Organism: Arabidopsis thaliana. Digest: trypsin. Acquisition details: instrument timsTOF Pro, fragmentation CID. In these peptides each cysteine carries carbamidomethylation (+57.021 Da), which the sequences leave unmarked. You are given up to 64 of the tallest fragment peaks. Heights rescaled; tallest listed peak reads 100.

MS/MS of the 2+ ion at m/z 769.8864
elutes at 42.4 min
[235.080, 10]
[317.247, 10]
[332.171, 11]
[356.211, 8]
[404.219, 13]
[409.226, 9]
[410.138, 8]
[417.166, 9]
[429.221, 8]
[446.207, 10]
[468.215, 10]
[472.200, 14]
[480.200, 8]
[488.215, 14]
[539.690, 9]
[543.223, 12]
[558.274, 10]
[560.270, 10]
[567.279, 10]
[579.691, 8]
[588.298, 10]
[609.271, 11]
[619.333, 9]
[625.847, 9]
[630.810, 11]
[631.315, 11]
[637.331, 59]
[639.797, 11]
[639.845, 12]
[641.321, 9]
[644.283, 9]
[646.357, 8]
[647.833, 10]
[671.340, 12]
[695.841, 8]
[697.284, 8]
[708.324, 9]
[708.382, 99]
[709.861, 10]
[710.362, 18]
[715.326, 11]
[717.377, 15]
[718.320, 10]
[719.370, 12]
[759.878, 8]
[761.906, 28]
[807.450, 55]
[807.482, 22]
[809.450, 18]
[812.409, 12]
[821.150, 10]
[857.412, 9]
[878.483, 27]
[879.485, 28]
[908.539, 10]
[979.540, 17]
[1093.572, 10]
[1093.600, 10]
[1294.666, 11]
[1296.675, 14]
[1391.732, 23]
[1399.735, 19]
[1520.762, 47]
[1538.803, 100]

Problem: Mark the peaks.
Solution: b3 = 332.171; y7++ = 404.219; y3 = 409.226; b4 = 446.207; b5-NH3 = 543.223; y5-H2O = 619.333; y5 = 637.331; b6-NH3 = 644.283; y12++ = 647.833; y13-NH3++ = 695.841; y6 = 708.382; b7-NH3 = 715.326; y7 = 807.450; y8 = 878.483; y8 M+1 = 879.485; y9 = 979.540; y10 = 1093.572; y12 = 1294.666

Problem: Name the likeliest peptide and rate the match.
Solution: MISNNTAVAEVFSR
Chance of being right: 99%